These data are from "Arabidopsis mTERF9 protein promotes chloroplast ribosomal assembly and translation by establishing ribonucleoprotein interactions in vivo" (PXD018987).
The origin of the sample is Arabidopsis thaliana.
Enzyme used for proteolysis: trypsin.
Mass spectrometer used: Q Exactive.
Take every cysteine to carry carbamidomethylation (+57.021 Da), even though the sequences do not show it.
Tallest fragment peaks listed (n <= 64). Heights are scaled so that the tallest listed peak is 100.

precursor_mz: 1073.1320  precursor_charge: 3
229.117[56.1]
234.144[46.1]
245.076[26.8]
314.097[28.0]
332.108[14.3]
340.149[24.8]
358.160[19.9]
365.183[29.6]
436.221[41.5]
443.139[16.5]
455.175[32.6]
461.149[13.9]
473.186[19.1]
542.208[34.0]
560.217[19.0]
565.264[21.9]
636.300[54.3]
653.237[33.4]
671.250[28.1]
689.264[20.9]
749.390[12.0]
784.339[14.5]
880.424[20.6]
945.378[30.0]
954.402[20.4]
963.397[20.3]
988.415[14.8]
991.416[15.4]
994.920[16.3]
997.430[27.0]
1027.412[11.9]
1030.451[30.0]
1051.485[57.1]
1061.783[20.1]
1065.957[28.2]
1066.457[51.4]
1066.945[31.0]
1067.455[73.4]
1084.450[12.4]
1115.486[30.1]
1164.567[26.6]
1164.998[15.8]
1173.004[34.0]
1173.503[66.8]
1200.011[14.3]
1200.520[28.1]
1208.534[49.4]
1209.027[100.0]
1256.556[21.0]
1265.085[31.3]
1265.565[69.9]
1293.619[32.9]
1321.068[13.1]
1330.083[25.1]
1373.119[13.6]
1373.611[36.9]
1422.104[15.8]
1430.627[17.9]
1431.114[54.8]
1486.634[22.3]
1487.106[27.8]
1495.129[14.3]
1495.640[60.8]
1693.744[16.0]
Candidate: EVEDSELADVAAVSAGNNDEIGNMIAEAMSK with a calcium ion in place of two protons (+37.947 Da); the site is not settled - 0.90
Precursor neutral mass: 3216.374 Da
Matched peaks:
- y24++ M+1, 1209.027
- precursor-NH3+++, 1067.455
- y23++ M+1, 1173.503
- y10+, 1051.485
- b2+, 229.117
- y6+, 636.300
- y21++ M+1, 1066.457
- y24++, 1208.534
- y2+, 234.144
- y4+, 436.221
- y27++ M+1, 1373.611
- b5-H2O+, 542.208
- y23++, 1173.004
- y12+, 1293.619
- b4-H2O+, 455.175
- y25++, 1265.085
- y22++, 1115.486
- y20++, 1030.451
- y18++, 945.378
- y3+, 365.183
- y21++, 1065.957
- y24-NH3++ M+1, 1200.520
- b6-H2O+, 671.250
- int EDS-H2O, 314.097
- int ED, 245.076
- y11+, 1164.567
- b3-H2O+, 340.149
- y29-NH3++, 1486.634
- y5+, 565.264
- y25-NH3++, 1256.556
- b6+, 689.264
- y8+, 880.424
- b3+, 358.160
- b4+, 473.186
- b5+, 560.217
- y28++, 1430.627
- y19++, 994.920
- y28-NH3++, 1422.104
- b9+, 988.415
- b7-H2O+, 784.339
- y24-NH3++, 1200.011
- y29++, 1495.129
- int EDS, 332.108
- int EDSE, 461.149
- y27++, 1373.119
- y26-NH3++, 1321.068
- y7+, 749.390